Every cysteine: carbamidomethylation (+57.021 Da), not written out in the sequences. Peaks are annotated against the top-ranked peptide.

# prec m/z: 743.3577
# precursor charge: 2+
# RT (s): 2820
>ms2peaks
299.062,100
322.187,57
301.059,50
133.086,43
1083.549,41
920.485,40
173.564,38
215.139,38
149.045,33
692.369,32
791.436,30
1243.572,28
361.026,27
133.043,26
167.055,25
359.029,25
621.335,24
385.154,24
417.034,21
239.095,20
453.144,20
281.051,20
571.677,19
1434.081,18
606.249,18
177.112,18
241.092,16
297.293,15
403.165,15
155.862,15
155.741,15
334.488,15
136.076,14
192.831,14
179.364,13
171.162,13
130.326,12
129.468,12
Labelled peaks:
y2	322.187
y5	621.335
y6	692.369
y7	791.436
y8	920.485
y9	1083.549
y10	1243.572
b3	403.165
b3-H2O	385.154
a2	215.139
internal CYE	453.144
immonium C(cam)	133.043
immonium Y	136.076
Putative IDs:
1. EICYEVALADFR (99%)
Mass error: +2.6 ppm
Matched intensity: 39%
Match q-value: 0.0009
Source protein: Kinesin-like protein KIF1C (KIF1C, O43896)
Location: 754-765
Taxon: Homo sapiens
Order not shown by the fragments: E1-I2, L8-D10, F11-R12

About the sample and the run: The protein sample was treated with trypsin for digestion. Instrument for these spectra: Orbitrap Fusion.